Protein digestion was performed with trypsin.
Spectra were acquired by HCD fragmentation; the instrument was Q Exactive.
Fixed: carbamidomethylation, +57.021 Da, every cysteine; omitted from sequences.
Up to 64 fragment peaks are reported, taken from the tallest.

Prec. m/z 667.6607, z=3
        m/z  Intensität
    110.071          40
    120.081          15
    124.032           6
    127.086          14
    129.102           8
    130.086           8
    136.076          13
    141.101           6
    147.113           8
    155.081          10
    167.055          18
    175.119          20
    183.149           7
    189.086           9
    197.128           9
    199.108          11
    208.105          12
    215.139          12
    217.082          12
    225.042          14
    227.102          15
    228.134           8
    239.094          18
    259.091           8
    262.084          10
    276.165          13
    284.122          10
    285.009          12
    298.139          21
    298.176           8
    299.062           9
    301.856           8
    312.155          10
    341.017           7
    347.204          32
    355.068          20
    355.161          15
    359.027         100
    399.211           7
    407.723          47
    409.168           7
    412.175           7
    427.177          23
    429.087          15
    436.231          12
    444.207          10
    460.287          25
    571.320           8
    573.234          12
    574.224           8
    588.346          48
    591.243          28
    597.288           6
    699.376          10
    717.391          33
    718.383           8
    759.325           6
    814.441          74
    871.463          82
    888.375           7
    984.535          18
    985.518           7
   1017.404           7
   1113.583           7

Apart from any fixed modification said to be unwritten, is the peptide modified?
Yes - oxidation on M5.

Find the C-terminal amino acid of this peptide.
R (arginine).

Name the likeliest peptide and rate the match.
DTINM[Oxidation]PAEELGPEQLATR (confidence 0.99)

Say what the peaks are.
- y8, 871.46
- y7, 814.44
- y5, 588.35
- y7 2+, 407.72
- y6, 717.39
- y3, 347.20
- b5, 591.24
- y4, 460.29
- b4-NH3, 427.18
- PAE internal, 298.14
- y1, 175.12
- y9, 984.54
- PEQ internal, 355.16
- PE internal, 227.10
- GP-CO internal, 127.09
- y2, 276.17
- b2, 217.08
- y8 2+, 436.23
- TI internal, 215.14
- b5-H2O, 573.23
- PE-CO internal, 199.11
- GP internal, 155.08
- y6-H2O, 699.38
- GPE internal, 284.12
- b3-H2O, 312.16
- b4, 444.21
- NM[Oxidation] internal, 262.08
- a2, 189.09
- TI-H2O internal, 197.13
- b5-NH3, 574.22
- IN internal, 228.13
- y5-NH3, 571.32
- EE internal, 259.09
- b8, 888.38
- y7-NH3 2+, 399.21
- b9, 1017.40
- y10, 1113.58
- b7, 759.33
- PAEELG internal, 597.29

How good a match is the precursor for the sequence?
The error is +4.1 ppm relative to the theoretical m/z of 667.6580.